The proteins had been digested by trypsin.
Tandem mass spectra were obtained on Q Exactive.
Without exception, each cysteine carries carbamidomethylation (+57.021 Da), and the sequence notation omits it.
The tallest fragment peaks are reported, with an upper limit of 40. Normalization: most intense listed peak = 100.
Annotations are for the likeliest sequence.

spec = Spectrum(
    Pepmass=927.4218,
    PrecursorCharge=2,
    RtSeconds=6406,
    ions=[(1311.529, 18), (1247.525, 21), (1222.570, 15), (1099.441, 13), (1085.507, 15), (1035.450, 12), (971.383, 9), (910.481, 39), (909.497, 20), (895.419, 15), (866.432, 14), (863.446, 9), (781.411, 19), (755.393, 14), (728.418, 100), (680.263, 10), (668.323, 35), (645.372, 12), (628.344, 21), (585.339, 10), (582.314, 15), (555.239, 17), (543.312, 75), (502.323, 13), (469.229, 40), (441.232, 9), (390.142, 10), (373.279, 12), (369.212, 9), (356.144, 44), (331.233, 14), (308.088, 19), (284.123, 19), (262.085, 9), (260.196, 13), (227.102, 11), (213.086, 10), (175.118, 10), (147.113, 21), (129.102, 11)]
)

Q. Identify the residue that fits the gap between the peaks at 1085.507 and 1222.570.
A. The separation is 137.063, consistent with histidine (H) at residue mass 137.059.

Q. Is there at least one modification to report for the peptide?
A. Yes, the peptide carries oxidation on M1.

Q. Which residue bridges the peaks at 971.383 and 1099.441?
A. The residue mass of glutamine (Q) is 128.059, which matches the gap of 128.058.

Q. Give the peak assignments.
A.
- 129.102: y1-H2O
- 147.113: y1
- 260.196: y2
- 262.085: b2
- 284.123: internal PDA
- 331.233: y3
- 390.142: b4
- 543.312: y5
- 755.393: y7
- 866.432: y8-NH3
- 895.419: p-CH4SO++
- 971.383: b9
- 1035.450: b10-CH4SO
- 1085.507: y10
- 1099.441: b10
- 1222.570: y11
- 1247.525: b12-CH4SO
- 1311.529: b12

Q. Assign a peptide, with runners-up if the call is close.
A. M(+15.99)NGALEHSDQPDPDAIK
How sure: near certain
Other possibilities: none

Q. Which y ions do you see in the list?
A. y1, y2, y3, y5, y7, y10 and y11.

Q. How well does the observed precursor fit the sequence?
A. With a calculated m/z of 927.4203, the error comes to +1.6 ppm.